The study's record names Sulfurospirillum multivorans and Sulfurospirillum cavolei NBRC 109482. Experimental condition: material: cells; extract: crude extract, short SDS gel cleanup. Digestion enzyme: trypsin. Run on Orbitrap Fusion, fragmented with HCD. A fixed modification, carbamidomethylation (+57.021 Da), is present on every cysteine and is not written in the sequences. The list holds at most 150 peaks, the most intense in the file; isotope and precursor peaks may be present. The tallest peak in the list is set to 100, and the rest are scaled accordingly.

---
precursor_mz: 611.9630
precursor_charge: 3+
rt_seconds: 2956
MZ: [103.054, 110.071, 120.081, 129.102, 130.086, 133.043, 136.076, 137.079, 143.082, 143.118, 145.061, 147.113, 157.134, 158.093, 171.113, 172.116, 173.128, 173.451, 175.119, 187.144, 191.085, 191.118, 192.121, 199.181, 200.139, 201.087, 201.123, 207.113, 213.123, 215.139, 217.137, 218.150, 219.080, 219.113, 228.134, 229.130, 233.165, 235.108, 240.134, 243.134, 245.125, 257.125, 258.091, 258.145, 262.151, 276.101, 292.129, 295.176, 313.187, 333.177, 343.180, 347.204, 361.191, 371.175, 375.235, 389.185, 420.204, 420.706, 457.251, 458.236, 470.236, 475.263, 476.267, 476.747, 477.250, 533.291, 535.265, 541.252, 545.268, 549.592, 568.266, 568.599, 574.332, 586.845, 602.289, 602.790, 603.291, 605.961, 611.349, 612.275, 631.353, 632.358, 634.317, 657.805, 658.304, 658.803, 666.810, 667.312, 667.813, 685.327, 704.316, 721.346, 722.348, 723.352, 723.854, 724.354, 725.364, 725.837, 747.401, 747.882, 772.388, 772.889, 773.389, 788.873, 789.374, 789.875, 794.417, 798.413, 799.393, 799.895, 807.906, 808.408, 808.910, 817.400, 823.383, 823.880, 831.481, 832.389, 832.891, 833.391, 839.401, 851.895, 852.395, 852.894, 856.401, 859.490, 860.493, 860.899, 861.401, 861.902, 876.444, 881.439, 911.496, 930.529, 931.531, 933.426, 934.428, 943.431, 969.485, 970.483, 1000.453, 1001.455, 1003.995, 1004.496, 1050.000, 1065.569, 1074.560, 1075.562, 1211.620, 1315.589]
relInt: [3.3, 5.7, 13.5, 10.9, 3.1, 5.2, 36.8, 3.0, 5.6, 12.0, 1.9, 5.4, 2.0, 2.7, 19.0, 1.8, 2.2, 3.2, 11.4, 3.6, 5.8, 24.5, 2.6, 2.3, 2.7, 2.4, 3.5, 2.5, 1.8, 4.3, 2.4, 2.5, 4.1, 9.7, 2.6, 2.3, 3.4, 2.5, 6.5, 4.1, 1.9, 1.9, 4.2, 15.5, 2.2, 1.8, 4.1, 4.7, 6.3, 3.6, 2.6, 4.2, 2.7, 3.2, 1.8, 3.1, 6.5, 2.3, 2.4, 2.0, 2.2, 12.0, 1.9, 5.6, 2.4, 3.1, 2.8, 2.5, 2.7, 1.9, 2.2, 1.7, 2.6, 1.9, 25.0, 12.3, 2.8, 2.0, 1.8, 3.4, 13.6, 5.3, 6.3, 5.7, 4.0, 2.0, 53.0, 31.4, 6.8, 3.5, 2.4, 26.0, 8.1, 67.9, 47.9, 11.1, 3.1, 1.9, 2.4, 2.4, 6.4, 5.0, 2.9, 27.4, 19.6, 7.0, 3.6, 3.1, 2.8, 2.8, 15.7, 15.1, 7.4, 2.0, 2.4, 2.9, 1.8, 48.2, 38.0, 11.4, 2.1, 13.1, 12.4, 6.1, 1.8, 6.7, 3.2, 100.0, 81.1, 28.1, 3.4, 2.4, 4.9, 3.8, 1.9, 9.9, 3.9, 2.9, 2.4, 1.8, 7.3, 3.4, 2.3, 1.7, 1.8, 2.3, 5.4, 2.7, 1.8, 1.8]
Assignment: LGSMIENRPDWCISR, 99%
Modified residues: only the fixed ones
Calculated monoisotopic mass: 1832.8662 Da
Backbone bonds with an ion: 13 of 14
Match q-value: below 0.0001
Precursor neutral mass: 1832.867 Da
Order not shown by the fragments: P9-D10
Fragment assignments:
860.899,y14^2
861.401,y14^2 isotope
723.352,y11^2
666.810,y10^2
832.389,y13^2
723.854,y11^2 isotope
832.891,y13^2 isotope
667.312,y10^2 isotope
861.902,y14^2 2nd isotope
788.873,y12^2
721.346,y5
602.289,y9^2
789.374,y12^2 isotope
171.113,b2
258.145,b3
851.895,y14-18^2
852.395,y14-18^2 isotope
602.790,y9^2 isotope
143.118,a2
175.119,y1
833.391,y13^2 2nd isotope
724.354,y11^2 2nd isotope
933.426,y7
722.348,y5 isotope
789.875,y12^2 2nd isotope
667.813,y10^2 2nd isotope
240.134,b3-18
852.894,y14-18^2 2nd isotope
191.085,int(SM-28)
657.805,y10-18^2
133.043,C(cam) immonium
215.139,int(IE-28)
258.091,int(GSM-18)
219.080,int(SM)
243.134,int(IE)
658.304,y10-18^2 isotope
934.428,y7 isotope
201.123,int(IS)
371.175,b4-18
389.185,b4
823.880,y13-17^2
535.265,y4
603.291,y9^2 2nd isotope
361.191,a4
545.268,y8^2
158.093,y1-17
704.316,y5-17
823.383,y13-18^2
173.128,int(IS-28)
262.151,y2
605.961,parent-18^3
658.803,y10-18^2 2nd isotope
245.125,y2-17
145.061,int(GS)
172.116,b2 isotope
1315.589,y10-17
375.235,y3
276.101,int(GSM)
Another precursor seems to contribute: STRIEHDLIGDKEISNECYYGVQTAR (5+), giving y3 347.204, y4 475.263, y5 574.332, y6 631.353, y7 794.417, b7 839.401, b9 1065.569